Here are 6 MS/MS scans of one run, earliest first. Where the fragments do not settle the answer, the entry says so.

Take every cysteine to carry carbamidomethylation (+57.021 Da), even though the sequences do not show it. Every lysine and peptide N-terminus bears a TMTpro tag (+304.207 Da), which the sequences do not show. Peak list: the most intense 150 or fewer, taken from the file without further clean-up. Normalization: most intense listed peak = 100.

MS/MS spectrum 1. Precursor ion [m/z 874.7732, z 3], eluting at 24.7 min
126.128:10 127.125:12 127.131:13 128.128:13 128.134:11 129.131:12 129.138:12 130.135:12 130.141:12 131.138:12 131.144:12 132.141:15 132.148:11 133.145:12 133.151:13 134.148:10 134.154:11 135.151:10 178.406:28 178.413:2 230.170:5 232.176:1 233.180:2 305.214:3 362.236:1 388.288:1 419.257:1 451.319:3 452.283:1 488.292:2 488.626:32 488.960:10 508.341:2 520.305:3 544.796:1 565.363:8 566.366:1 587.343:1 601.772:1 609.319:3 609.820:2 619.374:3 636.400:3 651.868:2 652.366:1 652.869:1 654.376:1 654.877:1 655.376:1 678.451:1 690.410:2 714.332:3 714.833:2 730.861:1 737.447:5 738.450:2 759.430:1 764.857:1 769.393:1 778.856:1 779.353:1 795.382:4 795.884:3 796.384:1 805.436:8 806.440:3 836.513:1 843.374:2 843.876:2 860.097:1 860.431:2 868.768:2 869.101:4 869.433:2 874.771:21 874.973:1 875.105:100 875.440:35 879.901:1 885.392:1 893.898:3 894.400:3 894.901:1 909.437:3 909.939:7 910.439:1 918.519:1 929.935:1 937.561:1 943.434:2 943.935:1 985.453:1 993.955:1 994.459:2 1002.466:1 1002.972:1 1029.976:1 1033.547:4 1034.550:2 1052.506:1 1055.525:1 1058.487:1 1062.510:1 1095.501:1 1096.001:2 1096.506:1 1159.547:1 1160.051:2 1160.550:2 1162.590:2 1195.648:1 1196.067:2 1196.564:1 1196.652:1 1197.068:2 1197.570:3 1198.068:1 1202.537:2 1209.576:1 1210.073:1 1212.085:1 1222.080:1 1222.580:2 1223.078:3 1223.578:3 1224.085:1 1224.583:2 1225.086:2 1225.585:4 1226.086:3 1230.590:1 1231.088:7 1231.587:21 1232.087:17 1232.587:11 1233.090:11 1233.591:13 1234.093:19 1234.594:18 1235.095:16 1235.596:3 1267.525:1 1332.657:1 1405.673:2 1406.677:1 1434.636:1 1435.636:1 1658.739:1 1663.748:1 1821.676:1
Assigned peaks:
- y1 +K, 451.319
- y2 +G, 508.341
- y3 +G, 565.363
- y4 +A, 636.400
- y5 +T, 737.447
- y6 +V, 836.513
- y7 +T, 937.561
- y9²⁺ +E[Cation:Na]E, 609.319
- y10 +D, 1332.657
- y11²⁺ +Q, 730.861
- y12²⁺ +E, 795.382
- y14²⁺ +LD, 909.437
- y16²⁺ +AD, 1002.466
- b1 +G, 362.236
- b2 +G, 419.257
- b3 +T, 520.305
- b4 +V, 619.374
- b5 +A, 690.410
- b6 +D, 805.436
- b7 +L, 918.519
- b8 +D, 1033.547
- b9 +E, 1162.590
- b11 +QD, 1405.673
- y16-NH3²⁺, 993.955
- prec-H2O³⁺, 868.768
- prec-NH3³⁺, 869.101
- prec³⁺, 874.771
- intact tag, 305.214
- tag reporter, 126.128
- tag reporter, 127.125
- tag reporter, 127.131
- tag reporter, 128.128
- tag reporter, 128.134
- tag reporter, 129.131
- tag reporter, 129.138
- tag reporter, 130.135
- tag reporter, 130.141
- tag reporter, 131.138
- tag reporter, 131.144
- tag reporter, 132.141
- tag reporter, 132.148
- tag reporter, 133.145
- tag reporter, 133.151
- tag reporter, 134.148
- tag reporter, 134.154
- tag reporter, 135.151
- y3 iso1, 566.366
- y9²⁺ iso1, 609.820
- y5 iso1, 738.450
- y12²⁺ iso1, 795.884
- y12²⁺ iso2, 796.384
- b6 iso1, 806.440
- prec-NH3³⁺ iso1, 869.433
- y14²⁺ iso1, 909.939
- y14²⁺ iso2, 910.439
- y16-NH3²⁺ iso1, 994.459
- y16²⁺ iso1, 1002.972
- b8 iso1, 1034.550
- b11 iso1, 1406.677
Assignment: GGTVADLDEQDEETVTAGGK with a sodium ion in place of a proton (+21.982 Da); the site is not settled
Confidence: 90%
Protein's organism: Homo sapiens
Precursor neutral mass: 2621.298 Da

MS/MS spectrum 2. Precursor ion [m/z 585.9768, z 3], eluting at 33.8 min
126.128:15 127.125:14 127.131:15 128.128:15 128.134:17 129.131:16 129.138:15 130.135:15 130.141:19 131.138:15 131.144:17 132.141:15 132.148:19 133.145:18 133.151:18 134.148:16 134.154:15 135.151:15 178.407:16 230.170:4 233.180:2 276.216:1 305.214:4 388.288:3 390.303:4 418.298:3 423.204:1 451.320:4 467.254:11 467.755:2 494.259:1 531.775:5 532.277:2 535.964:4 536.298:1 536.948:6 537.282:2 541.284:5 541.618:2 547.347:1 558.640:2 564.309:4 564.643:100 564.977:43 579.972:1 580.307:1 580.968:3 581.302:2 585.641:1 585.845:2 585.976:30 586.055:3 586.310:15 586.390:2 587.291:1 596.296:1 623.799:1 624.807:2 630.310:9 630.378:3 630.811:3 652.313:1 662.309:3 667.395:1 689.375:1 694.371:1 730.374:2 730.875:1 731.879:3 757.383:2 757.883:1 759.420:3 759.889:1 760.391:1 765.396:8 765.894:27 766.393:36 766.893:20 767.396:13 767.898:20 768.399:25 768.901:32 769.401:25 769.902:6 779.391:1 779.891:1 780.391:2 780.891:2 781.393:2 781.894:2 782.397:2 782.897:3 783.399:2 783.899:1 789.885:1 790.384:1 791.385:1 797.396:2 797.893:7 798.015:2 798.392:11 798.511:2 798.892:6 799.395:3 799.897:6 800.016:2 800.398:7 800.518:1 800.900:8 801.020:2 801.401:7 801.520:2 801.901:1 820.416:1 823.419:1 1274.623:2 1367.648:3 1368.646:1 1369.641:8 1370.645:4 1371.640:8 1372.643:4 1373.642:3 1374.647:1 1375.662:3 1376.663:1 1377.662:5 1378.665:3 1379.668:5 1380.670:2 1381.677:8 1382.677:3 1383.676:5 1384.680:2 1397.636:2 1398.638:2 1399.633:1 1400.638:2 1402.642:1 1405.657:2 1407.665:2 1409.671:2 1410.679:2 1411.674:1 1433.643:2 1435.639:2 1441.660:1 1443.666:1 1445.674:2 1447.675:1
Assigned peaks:
- y1 +K, 451.320
- y3 +SE[Cation:Na], 689.375
- y4 +M, 820.416
- y5²⁺ +I, 467.254
- y6²⁺ +E, 531.775
- y7²⁺ +E, 596.296
- b1 +L, 418.298
- b3 +M[Oxidation]E, 694.371
- b4 +E, 823.419
- y8-CH4SO, 1274.623
- b3-CH4SO, 630.378
- b4-CH4SO, 759.420
- a1, 390.303
- prec-CH4SO³⁺, 564.643
- prec-H2O³⁺, 579.972
- prec³⁺, 585.976
- intact tag, 305.214
- tag reporter, 126.128
- tag reporter, 127.125
- tag reporter, 127.131
- tag reporter, 128.128
- tag reporter, 128.134
- tag reporter, 129.131
- tag reporter, 129.138
- tag reporter, 130.135
- tag reporter, 130.141
- tag reporter, 131.138
- tag reporter, 131.144
- tag reporter, 132.141
- tag reporter, 132.148
- tag reporter, 133.145
- tag reporter, 133.151
- tag reporter, 134.148
- tag reporter, 134.154
- tag reporter, 135.151
- y5²⁺ iso1, 467.755
- y6²⁺ iso1, 532.277
- prec-CH4SO³⁺ iso1, 564.977
- prec-H2O³⁺ iso1, 580.307
- prec³⁺ iso1, 586.310
Assignment: LM[Oxidation]EEIMSEK plus a sodium ion in place of a proton (+21.982 Da), site not determined
Confidence: 40%
Precursor neutral mass: 1754.909 Da

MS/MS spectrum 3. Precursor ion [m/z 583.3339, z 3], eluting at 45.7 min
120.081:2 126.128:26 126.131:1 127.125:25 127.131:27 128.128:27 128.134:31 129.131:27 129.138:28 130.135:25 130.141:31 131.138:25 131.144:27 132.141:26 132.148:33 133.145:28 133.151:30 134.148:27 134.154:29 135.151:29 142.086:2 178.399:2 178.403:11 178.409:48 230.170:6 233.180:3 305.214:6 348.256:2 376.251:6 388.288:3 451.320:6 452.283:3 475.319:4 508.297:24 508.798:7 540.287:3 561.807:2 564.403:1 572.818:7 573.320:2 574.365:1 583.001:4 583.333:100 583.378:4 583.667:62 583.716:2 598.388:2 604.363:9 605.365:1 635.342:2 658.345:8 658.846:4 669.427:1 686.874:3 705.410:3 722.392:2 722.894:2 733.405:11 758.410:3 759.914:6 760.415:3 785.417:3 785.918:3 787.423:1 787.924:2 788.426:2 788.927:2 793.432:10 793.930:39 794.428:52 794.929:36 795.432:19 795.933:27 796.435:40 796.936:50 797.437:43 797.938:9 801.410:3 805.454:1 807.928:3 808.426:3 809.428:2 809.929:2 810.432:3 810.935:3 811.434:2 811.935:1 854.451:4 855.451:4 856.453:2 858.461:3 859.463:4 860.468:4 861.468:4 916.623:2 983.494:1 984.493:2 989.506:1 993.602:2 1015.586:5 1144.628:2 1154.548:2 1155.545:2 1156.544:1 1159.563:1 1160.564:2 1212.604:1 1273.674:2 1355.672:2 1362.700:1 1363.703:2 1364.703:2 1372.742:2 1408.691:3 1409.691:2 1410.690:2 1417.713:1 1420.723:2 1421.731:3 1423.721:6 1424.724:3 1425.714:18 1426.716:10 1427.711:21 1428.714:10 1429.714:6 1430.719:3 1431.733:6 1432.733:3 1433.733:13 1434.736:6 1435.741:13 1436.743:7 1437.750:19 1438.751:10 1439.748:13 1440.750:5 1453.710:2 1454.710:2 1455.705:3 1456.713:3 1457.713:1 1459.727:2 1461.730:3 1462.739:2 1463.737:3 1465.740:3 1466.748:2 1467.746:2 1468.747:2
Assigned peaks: nothing assigned
Assignment: no confident match
Precursor neutral mass: 1746.980 Da

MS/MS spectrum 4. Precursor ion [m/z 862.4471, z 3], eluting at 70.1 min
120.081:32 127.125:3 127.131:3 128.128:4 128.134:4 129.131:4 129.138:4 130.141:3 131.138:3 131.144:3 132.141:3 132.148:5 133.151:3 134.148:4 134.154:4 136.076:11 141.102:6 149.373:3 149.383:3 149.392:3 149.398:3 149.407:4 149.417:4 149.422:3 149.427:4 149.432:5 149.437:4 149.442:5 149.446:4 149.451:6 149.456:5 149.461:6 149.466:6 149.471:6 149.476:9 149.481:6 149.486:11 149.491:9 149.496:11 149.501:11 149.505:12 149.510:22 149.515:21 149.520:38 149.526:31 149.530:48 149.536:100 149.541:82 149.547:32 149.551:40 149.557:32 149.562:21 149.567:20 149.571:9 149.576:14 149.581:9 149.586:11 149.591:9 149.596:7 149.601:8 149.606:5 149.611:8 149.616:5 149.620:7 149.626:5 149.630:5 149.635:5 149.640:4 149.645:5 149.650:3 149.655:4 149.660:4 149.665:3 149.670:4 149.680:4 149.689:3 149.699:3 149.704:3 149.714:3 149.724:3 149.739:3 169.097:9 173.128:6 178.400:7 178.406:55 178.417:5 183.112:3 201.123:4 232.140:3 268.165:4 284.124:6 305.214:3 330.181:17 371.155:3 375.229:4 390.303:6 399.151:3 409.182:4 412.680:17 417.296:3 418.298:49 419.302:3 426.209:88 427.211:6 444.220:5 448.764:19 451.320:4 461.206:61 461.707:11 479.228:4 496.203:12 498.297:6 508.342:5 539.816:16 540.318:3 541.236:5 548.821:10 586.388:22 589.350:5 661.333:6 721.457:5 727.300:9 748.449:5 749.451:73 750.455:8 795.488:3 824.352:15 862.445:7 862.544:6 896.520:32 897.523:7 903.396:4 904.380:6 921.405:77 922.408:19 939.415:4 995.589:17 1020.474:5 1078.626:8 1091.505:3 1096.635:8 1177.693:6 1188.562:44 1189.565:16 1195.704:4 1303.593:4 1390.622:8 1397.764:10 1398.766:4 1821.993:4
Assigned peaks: nothing assigned
Assignment: unknown
Precursor neutral mass: 2584.319 Da

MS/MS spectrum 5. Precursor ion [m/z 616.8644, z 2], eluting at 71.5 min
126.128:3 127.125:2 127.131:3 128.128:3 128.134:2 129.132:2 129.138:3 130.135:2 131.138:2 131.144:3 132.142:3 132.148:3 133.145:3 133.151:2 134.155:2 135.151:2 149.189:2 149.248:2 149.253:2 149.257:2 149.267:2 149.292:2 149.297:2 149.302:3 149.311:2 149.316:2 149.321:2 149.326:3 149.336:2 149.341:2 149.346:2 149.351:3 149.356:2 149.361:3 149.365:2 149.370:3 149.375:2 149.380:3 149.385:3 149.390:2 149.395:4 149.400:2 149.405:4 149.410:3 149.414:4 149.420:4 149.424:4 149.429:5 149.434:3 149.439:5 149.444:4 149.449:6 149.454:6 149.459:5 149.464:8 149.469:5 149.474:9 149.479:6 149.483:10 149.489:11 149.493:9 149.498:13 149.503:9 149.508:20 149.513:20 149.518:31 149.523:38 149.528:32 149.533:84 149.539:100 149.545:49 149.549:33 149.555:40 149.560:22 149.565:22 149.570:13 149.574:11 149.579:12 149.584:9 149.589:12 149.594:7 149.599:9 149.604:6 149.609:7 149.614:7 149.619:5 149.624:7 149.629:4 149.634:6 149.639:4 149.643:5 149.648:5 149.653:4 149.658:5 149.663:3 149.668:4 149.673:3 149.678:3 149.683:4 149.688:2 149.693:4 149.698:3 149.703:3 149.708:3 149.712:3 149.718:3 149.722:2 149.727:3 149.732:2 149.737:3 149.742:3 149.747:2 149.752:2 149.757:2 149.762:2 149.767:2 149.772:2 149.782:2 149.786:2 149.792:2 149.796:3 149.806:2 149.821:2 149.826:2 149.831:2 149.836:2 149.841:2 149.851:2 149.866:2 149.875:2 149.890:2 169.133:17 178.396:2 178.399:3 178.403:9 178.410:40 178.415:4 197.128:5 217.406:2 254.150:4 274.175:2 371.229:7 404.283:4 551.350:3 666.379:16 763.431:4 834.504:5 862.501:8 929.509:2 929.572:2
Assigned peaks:
- y3 +VGV, 274.175
- y4 +P, 371.229
- b1 +V, 404.283
- b2 +F, 551.350
- b3 +D, 666.379
- b4 +P, 763.431
- b5 +V, 862.501
- a5, 834.504
- tag reporter, 126.128
- tag reporter, 127.125
- tag reporter, 127.131
- tag reporter, 128.128
- tag reporter, 128.134
- tag reporter, 129.132
- tag reporter, 129.138
- tag reporter, 130.135
- tag reporter, 131.138
- tag reporter, 131.144
- tag reporter, 132.142
- tag reporter, 132.148
- tag reporter, 133.145
- tag reporter, 133.151
- tag reporter, 134.155
- tag reporter, 135.151
Assignment: VFDPVPVGV
Confidence: 40%
Precursor neutral mass: 1231.714 Da

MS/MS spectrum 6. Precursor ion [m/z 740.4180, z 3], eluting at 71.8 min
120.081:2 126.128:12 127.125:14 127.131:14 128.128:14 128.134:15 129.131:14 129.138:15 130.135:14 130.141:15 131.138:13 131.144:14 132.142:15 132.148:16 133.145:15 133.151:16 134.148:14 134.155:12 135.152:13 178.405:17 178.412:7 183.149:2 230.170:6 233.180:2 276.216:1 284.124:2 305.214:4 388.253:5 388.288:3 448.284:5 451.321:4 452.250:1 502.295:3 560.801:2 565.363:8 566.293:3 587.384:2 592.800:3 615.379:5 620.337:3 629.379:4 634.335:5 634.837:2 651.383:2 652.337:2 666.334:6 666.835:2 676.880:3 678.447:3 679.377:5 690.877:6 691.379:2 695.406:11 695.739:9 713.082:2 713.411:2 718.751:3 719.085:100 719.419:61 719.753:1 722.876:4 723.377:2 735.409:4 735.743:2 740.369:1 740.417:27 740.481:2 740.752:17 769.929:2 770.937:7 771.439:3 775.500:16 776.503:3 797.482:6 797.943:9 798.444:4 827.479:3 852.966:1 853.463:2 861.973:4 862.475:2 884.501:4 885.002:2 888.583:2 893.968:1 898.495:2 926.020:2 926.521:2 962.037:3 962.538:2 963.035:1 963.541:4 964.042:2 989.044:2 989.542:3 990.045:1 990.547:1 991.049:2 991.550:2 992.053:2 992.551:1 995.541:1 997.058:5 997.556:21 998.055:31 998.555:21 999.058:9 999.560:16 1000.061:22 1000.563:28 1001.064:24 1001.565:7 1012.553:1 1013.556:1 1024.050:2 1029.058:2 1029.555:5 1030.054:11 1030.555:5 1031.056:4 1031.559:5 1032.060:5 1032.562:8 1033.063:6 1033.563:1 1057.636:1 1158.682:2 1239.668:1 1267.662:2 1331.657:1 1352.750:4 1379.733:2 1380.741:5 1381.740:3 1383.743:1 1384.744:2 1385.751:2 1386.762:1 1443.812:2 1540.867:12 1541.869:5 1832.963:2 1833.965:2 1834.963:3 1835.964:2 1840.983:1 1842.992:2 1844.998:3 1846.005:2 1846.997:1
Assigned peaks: nothing assigned
Assignment: unassigned
Precursor neutral mass: 2218.232 Da

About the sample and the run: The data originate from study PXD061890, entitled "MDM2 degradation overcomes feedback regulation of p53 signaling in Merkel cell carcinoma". Source species: Homo sapiens. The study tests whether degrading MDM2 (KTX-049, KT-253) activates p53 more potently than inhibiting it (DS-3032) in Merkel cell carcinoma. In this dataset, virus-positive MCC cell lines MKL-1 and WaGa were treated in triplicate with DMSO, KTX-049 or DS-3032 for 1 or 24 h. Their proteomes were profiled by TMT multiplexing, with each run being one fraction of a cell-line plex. Cells lysed in 8 M urea/EPPS, reduced (TCEP), alkylated (iodoacetamide), methanol-chloroform precipitated, trypsin digested, TMT labelled and fractionated; analysed on Orbitrap Fusion Lumos. The digestion used trypsin. For these measurements the instrument was Orbitrap Fusion Lumos and fragmentation was done by HCD.